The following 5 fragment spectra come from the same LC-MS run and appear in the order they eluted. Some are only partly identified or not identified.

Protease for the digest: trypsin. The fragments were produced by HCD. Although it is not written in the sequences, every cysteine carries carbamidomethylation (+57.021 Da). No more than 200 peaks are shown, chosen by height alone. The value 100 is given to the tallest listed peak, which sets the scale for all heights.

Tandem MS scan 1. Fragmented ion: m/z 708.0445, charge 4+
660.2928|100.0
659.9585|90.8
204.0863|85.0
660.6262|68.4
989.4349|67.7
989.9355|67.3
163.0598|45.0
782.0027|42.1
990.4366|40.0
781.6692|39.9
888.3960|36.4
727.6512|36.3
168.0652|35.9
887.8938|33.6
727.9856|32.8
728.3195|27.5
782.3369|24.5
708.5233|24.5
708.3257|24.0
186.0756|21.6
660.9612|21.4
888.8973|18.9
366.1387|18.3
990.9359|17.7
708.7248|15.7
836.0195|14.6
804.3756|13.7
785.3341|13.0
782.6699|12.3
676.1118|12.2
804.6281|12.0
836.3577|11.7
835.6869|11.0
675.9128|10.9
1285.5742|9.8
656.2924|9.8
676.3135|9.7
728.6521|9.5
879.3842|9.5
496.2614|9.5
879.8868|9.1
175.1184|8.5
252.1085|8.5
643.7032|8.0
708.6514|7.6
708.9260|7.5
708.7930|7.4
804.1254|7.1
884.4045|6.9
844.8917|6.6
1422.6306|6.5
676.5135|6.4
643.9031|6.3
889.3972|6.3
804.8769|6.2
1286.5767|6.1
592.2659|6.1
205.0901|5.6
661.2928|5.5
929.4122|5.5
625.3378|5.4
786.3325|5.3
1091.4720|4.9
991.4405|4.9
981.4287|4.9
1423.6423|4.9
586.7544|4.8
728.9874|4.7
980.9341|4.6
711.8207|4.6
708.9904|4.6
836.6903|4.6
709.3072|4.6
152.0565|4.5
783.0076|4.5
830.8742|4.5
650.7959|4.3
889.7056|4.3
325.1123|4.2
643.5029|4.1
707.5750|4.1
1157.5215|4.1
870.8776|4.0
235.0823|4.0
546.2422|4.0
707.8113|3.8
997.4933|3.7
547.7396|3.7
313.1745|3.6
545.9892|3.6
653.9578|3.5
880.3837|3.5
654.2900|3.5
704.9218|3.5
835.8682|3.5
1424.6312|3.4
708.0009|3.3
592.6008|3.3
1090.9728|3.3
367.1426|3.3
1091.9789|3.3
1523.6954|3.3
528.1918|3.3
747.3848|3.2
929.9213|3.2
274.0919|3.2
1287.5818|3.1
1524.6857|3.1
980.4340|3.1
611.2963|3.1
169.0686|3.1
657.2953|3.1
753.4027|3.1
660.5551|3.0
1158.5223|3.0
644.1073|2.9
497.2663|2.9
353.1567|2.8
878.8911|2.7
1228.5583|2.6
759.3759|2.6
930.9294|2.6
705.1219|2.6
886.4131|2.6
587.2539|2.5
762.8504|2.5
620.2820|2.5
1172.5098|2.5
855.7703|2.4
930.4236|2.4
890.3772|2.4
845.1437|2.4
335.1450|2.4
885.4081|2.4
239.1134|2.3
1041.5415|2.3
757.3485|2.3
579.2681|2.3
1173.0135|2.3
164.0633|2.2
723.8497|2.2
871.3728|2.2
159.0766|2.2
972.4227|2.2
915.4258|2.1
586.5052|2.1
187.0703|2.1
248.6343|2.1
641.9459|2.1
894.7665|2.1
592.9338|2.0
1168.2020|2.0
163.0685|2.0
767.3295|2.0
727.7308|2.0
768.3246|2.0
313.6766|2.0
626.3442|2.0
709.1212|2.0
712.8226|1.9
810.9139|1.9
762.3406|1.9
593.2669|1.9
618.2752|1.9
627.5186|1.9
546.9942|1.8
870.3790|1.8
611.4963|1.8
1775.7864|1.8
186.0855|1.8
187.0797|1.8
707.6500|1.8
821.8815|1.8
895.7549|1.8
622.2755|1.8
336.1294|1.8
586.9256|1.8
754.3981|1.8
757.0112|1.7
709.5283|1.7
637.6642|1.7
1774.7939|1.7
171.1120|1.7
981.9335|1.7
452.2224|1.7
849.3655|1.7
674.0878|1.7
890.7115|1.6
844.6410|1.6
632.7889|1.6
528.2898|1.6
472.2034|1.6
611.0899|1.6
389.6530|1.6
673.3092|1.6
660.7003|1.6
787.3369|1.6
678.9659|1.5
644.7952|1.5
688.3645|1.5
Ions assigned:
660.2928 Y1^3+i
659.9585 Y1^3
204.0863 HexNAc
660.6262 Y1^3+2i
989.4349 Y1^2
989.9355 Y1^2+i
782.0027 Y3^3+i
990.4366 Y1^2+2i
781.6692 Y3^3
888.3960 Y0^2+i
727.6512 Y2^3
168.0652 HexNAc-2H2O
887.8938 Y0^2
727.9856 Y2^3+i
728.3195 Y2^3+2i
782.3369 Y3^3+2i
186.0756 HexNAc-H2O
660.9612 Y1^3+3i
888.8973 Y0^2+2i
366.1387 HexHexNAc
990.9359 Y1^2+3i
836.0195 Y4^3+i
785.3341 y6
782.6699 Y3^3+3i
836.3577 Y4^3+2i
835.6869 Y4^3
1285.5742 y11
656.2924 y5
728.6521 Y2^3+3i
496.2614 y4
175.1184 y1
252.1085 b2
884.4045 y7
1422.6306 y12
889.3972 Y0^2+3i
1286.5767 y11+i
592.2659 Y0^3
205.0901 HexNAc+i
786.3325 y6+i
1091.4720 Y2^2+i
1423.6423 y12+i
586.7544 Y3^4+i
711.8207 y12^2
836.6903 Y4^3+3i
830.8742 y14^2
889.7056 Y5^3
1157.5215 y9
235.0823 b2-17
546.2422 Y2^4+i
997.4933 y8
545.9892 Y2^4
592.6008 Y0^3+i
1090.9728 Y2^2
367.1426 HexHexNAc+i
1091.9789 Y2^2+2i
1523.6954 y13
528.1918 Hex2HexNAc
1287.5818 y11+2i
1524.6857 y13+i
169.0686 HexNAc-2H2O+i
657.2953 y5+i
1158.5223 y9+i
497.2663 y4+i
353.1567 b3
1228.5583 y10
886.4131 y7+2i
335.1450 b3-18
885.4081 y7+i
239.1134 int. HT
579.2681 y9^2
586.5052 Y3^4
248.6343 y4^2
592.9338 Y0^3+2i
767.3295 y6-18
762.3406 y13^2
593.2669 Y0^3+3i
618.2752 b6
187.0797 HexNAc-H2O+i
787.3369 y6+2i
Hits: {"NHTHGACLVECPSHR plus an N-glycan near 1054 Da; its composition is open": "90%"}
Neutral mass: 2828.149 Da

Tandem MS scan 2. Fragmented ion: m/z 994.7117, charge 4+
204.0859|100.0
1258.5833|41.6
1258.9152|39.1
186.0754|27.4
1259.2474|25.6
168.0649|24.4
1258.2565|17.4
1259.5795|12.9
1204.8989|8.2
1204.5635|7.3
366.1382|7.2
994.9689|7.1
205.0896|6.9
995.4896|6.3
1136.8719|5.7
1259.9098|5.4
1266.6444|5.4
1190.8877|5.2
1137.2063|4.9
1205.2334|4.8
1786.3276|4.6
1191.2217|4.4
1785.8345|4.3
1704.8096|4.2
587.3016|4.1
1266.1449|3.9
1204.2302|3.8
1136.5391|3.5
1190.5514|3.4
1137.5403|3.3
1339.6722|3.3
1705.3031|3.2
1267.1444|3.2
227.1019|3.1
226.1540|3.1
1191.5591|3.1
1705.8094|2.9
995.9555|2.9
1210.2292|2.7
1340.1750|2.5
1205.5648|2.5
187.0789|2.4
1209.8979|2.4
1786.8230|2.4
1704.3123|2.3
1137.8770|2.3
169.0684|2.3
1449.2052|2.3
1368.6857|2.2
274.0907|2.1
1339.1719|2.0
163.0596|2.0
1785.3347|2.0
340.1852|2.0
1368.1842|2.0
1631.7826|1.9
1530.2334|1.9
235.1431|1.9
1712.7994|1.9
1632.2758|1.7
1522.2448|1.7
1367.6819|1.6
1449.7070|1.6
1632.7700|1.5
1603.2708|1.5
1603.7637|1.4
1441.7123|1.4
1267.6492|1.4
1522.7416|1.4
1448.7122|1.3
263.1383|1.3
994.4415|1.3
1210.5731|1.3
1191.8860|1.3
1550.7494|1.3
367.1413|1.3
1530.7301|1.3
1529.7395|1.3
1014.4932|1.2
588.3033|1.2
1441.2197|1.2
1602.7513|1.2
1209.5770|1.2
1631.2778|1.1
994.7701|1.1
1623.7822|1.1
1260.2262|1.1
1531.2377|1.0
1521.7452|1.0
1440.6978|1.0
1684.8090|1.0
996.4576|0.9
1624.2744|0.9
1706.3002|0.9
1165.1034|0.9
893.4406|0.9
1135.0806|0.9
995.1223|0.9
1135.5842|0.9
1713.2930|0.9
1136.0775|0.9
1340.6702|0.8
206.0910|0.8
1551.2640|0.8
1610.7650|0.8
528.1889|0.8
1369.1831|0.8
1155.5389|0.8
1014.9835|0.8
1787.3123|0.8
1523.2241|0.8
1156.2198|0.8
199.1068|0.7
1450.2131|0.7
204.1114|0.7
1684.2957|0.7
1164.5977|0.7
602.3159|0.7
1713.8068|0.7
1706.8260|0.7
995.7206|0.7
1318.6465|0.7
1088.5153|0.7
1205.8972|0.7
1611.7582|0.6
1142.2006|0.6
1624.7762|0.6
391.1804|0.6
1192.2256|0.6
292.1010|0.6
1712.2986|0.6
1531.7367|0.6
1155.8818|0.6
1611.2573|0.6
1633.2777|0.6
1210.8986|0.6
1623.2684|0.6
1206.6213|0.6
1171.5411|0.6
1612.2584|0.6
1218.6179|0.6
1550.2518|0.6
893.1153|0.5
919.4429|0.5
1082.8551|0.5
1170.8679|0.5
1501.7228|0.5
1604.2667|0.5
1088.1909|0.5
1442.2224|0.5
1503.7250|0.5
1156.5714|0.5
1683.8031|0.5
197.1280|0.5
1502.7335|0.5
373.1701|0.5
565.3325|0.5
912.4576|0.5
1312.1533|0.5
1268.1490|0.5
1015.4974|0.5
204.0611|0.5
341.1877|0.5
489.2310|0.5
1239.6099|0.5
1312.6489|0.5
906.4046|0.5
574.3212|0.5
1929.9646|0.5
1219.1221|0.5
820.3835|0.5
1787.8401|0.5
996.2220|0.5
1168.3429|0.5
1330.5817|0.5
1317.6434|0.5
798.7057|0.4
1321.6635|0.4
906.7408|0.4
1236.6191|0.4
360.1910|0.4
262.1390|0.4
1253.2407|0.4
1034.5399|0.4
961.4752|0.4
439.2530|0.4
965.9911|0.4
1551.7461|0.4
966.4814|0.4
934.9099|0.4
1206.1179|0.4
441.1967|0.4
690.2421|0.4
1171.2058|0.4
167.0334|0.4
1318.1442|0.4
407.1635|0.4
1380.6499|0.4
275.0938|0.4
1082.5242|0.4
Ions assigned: none made
Hits: no peptide assigned
Neutral mass: 3974.818 Da

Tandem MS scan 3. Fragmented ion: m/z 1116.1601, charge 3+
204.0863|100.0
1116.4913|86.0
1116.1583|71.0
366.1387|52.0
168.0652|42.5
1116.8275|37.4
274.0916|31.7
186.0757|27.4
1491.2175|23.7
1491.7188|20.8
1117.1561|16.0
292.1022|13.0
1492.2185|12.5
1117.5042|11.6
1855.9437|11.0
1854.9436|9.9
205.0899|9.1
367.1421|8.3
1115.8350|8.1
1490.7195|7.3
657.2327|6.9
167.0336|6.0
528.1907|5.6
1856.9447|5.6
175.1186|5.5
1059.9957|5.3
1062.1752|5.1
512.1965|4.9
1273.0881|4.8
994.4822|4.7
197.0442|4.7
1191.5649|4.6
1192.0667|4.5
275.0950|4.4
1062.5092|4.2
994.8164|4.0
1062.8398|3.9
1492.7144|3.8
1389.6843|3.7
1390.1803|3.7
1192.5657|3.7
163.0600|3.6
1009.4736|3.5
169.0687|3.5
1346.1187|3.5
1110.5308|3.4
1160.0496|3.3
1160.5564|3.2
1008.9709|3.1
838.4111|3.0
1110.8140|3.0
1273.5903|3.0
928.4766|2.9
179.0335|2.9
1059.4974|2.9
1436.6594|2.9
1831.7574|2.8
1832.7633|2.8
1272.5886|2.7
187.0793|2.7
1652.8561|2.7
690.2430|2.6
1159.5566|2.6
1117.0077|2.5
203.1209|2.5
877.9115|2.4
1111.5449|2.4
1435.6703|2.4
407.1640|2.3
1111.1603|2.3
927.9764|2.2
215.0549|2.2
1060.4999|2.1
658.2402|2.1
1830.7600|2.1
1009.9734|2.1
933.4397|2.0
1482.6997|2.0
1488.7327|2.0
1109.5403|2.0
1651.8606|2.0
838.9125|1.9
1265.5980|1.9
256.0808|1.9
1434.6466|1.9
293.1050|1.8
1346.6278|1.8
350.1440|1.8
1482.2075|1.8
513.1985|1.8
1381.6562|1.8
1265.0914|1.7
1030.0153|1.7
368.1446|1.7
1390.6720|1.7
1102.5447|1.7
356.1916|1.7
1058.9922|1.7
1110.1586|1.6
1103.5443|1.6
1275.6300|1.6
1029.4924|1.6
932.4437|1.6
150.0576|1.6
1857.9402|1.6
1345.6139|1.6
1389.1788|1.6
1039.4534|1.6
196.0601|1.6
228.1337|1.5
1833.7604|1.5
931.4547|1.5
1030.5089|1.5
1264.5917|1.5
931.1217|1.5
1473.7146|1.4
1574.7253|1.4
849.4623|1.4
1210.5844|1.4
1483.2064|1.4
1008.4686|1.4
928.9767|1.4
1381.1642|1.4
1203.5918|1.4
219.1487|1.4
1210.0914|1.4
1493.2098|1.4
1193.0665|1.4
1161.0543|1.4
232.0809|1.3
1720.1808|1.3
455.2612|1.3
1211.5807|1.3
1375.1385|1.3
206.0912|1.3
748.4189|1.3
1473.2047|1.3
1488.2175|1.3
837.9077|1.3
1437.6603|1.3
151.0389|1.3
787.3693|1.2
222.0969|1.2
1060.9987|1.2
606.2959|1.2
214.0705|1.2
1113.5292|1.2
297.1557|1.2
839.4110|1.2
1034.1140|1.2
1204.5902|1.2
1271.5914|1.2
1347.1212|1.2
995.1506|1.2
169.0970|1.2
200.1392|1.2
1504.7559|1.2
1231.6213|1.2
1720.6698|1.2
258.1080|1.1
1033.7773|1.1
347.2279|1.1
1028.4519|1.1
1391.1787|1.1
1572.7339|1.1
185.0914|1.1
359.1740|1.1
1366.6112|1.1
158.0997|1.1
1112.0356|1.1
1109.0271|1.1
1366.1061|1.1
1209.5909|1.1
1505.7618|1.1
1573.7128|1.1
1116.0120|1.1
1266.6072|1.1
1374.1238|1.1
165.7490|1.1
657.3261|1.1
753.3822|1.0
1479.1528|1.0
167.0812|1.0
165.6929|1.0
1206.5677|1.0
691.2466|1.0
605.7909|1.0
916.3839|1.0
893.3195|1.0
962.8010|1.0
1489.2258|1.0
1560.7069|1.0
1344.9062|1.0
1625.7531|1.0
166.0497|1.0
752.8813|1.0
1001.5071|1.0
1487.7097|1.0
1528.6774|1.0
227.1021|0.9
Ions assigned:
204.0863 HexNAc
1116.4913 precursor^3+i
1116.1583 precursor^3
366.1387 HexHexNAc
168.0652 HexNAc-2H2O
1116.8275 precursor^3+2i
274.0916 NeuAc-H2O
186.0757 HexNAc-H2O
1117.1561 precursor^3+3i
292.1022 NeuAc
1855.9437 Y1+i
1854.9436 Y1
205.0899 HexNAc+i
367.1421 HexHexNAc+i
657.2327 HexHexNAcNeuAc
528.1907 Hex2HexNAc
1856.9447 Y1+2i
512.1965 HexHexNAcFuc
1273.0881 Y5^2+i
1191.5649 Y4^2
1192.0667 Y4^2+i
275.0950 NeuAc-H2O+i
1192.5657 Y4^2+2i
169.0687 HexNAc-2H2O+i
1110.5308 Y3^2
1273.5903 Y5^2+2i
928.4766 Y1^2+i
1272.5886 Y5^2
187.0793 HexNAc-H2O+i
1652.8561 Y0+i
927.9764 Y1^2
658.2402 HexHexNAcNeuAc+i
1651.8606 Y0
293.1050 NeuAc+i
513.1985 HexHexNAcFuc+i
368.1446 HexHexNAc+2i
1102.5447 Y2+Fuc^2
356.1916 b3
1857.9402 Y1+3i
228.1337 b2
849.4623 y8
928.9767 Y1^2+2i
1193.0665 Y4^2+3i
455.2612 b4
206.0912 HexNAc+2i
748.4189 y7
200.1392 a2
347.2279 y3
Hits: {"NLQVYN(HexNAc3Hex4Fuc1NeuAc1)ATSNSLTVK": "90%"}
Chemical formula: C136H224N24O72 | Calculated mass: 3345.4604 Da | Mass error: -0.6 ppm | Neutral mass: 3345.458 Da

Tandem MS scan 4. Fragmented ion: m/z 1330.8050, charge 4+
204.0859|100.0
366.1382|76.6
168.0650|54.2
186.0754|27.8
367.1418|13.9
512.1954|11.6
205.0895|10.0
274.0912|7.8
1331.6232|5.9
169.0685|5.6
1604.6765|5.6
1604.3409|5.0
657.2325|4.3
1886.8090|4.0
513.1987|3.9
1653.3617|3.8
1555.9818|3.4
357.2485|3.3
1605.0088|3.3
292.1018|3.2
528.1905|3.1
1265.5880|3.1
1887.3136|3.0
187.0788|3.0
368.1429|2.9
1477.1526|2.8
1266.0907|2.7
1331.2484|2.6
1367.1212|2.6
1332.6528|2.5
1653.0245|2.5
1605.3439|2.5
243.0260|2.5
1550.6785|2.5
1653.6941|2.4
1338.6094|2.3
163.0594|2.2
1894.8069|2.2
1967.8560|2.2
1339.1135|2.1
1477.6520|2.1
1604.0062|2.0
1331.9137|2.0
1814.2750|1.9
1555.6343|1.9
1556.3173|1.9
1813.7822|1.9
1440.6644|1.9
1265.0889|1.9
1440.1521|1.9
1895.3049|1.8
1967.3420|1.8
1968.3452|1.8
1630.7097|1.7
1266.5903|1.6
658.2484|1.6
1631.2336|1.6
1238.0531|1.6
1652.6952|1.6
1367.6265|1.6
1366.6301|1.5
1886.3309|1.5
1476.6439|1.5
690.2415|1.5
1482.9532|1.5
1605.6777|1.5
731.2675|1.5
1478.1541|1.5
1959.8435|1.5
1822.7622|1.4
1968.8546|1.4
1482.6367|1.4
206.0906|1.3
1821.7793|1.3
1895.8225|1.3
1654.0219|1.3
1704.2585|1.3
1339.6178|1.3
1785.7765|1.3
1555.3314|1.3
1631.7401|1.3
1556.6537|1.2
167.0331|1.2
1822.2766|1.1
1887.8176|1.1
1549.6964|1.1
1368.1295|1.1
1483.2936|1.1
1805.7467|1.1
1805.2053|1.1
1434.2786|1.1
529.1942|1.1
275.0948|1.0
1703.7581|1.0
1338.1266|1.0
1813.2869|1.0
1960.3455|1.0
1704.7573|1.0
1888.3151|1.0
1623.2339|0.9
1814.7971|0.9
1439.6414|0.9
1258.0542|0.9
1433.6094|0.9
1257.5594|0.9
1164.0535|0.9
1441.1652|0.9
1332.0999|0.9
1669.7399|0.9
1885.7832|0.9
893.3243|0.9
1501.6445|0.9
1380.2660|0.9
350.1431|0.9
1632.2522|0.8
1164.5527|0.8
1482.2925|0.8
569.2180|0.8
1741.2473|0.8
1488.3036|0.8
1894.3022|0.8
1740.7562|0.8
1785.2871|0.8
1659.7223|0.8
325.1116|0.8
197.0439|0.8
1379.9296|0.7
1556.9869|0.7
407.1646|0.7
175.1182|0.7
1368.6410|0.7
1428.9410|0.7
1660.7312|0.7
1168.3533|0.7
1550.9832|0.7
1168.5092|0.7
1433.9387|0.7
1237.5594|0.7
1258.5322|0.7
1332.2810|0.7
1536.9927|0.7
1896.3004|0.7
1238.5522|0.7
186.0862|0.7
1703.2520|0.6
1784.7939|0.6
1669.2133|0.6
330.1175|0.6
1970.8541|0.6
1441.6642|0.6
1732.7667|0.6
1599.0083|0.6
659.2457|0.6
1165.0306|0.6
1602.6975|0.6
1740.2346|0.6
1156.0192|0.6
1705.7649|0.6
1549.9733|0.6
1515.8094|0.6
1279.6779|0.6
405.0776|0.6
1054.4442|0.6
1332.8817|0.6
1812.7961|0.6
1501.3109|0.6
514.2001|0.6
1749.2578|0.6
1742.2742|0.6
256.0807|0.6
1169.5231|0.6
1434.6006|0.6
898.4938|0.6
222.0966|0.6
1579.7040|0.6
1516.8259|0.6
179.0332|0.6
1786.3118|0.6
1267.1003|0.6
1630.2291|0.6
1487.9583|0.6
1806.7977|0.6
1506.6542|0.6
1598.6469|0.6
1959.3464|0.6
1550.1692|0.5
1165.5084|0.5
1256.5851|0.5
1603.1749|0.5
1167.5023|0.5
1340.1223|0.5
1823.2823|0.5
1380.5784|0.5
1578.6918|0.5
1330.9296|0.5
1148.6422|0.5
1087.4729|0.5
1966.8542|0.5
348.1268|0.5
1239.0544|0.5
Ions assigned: none made
Hits: unidentified
Neutral mass: 5319.191 Da

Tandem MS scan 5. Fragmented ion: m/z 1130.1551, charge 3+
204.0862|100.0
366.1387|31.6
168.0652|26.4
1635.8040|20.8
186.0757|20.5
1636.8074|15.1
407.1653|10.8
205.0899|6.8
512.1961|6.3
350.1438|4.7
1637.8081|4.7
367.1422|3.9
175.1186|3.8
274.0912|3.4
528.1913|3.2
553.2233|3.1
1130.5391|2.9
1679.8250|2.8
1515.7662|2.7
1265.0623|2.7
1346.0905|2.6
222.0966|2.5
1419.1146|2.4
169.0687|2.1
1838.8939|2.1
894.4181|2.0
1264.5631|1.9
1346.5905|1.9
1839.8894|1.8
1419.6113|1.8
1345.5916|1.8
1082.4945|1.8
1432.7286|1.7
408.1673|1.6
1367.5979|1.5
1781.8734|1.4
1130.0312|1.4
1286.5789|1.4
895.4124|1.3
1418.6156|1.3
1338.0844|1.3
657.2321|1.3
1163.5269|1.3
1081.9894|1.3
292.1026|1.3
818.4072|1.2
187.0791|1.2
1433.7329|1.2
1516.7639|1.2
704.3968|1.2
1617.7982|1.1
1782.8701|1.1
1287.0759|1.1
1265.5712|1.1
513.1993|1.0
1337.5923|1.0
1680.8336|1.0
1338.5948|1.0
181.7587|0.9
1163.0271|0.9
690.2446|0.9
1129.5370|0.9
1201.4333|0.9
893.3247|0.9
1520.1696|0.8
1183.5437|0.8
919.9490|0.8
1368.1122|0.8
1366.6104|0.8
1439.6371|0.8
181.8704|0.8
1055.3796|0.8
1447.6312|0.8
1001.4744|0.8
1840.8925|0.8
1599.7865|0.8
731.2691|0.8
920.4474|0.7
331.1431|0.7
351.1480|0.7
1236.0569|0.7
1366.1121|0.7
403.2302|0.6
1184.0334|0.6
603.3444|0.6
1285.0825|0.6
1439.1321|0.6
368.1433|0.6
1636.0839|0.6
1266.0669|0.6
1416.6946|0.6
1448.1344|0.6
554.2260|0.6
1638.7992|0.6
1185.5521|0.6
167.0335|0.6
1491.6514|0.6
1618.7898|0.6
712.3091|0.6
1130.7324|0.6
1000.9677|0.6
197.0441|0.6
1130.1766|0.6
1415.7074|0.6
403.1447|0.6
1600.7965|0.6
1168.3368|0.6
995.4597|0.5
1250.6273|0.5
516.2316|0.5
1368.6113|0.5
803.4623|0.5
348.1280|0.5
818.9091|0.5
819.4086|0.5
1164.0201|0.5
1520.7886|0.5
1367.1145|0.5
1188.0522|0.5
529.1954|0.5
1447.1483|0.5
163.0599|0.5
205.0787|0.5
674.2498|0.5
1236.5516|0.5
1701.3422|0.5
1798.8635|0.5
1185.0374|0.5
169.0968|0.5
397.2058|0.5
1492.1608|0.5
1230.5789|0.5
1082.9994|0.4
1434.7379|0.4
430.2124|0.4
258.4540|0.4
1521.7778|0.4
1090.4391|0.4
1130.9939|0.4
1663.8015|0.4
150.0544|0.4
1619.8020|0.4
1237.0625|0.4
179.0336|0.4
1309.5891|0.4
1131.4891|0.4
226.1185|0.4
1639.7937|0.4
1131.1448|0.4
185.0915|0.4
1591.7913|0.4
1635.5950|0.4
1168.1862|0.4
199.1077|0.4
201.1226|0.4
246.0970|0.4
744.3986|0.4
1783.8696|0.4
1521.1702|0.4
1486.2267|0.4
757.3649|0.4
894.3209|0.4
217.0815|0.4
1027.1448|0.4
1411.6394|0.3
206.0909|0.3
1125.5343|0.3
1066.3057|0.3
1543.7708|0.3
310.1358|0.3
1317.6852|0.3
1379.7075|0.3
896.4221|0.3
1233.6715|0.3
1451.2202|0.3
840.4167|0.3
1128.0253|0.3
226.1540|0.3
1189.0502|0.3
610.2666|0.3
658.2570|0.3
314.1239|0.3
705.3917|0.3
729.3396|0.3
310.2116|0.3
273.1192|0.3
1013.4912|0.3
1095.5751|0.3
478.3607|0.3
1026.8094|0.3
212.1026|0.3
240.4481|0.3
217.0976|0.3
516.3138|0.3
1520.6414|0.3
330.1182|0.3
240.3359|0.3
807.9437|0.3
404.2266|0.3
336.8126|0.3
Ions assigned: none made
Hits: unknown
Neutral mass: 3387.443 Da